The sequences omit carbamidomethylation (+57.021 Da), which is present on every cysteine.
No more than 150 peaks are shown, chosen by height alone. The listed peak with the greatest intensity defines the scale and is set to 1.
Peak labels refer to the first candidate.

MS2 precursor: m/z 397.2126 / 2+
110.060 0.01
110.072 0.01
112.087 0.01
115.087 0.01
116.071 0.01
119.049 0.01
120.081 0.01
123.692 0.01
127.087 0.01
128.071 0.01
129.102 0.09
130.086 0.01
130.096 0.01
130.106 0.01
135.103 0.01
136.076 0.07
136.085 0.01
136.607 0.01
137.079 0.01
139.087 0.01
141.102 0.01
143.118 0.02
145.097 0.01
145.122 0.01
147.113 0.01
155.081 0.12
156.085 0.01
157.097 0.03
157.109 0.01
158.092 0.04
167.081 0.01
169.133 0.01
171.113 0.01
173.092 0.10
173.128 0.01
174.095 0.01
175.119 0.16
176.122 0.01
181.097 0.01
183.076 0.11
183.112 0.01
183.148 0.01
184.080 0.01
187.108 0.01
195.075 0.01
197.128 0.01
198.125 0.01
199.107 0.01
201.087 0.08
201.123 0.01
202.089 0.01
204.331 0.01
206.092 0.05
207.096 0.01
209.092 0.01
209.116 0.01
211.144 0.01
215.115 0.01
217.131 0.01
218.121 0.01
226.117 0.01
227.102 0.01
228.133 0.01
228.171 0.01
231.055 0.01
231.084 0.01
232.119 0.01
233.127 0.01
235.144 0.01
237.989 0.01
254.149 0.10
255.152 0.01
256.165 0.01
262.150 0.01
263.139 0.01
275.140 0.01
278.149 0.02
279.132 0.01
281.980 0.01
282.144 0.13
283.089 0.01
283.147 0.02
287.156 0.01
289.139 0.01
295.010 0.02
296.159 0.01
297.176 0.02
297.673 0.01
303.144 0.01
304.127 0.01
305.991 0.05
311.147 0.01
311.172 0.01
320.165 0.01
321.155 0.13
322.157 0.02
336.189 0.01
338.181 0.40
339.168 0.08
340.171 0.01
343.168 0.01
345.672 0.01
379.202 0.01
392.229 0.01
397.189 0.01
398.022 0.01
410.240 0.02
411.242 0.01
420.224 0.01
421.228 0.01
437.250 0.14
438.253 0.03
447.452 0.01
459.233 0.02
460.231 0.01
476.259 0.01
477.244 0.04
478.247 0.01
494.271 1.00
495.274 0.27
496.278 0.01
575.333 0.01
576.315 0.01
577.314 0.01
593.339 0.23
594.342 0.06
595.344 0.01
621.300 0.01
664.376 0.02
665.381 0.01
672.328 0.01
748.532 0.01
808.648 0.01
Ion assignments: 112.087 immonium R-NH3 | 129.102 internal VG-CO | 130.106 internal VG-CO isotope | 136.076 immonium Y | 137.079 immonium Y isotope | 143.118 internal AV-CO | 157.097 internal VG | 157.109 y(1)-H2O | 158.092 y(1)-NH3 | 171.113 internal AV | 173.092 a(2) | 174.095 a(2) isotope | 175.119 y(1) | 176.122 y(1) isotope | 183.076 b(2)-H2O | 184.080 b(2)-H2O isotope | 201.087 b(2) | 202.089 b(2) isotope | 228.133 internal AVG | 235.144 internal VY-CO | 256.165 internal VGV | 263.139 internal VY | 282.144 b(3)-H2O | 283.147 b(3)-H2O isotope | 297.176 y(5) 2+ | 321.155 y(2)-NH3 | 322.157 y(2)-NH3 isotope | 338.181 y(2) | 339.168 b(4)-H2O | 340.171 b(4)-H2O isotope | 420.224 y(3)-NH3 | 421.228 y(3)-NH3 isotope | 437.250 y(3) | 438.253 y(3) isotope | 476.259 y(4)-H2O | 477.244 y(4)-NH3 | 478.247 y(4)-NH3 isotope | 494.271 y(4) | 495.274 y(4) isotope | 496.278 y(4) 2nd isotope | 576.315 y(5)-NH3 | 577.314 y(5)-NH3 isotope | 593.339 y(5) | 594.342 y(5) isotope | 595.344 y(5) 2nd isotope | 664.376 y(6) | 665.381 y(6) isotope
Possible peptides:
1) EAVGVYR - very high
PTMs: none; Chemical formula: C35H56N10O11; Theoretical neutral mass: 792.4130 Da; Error: -3.0 ppm; Explained intensity: 82%; Measured neutral mass: 792.411 Da

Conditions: Source organism: Homo sapiens. The protein sample was treated with trypsin for digestion. The data were collected using HCD fragmentation.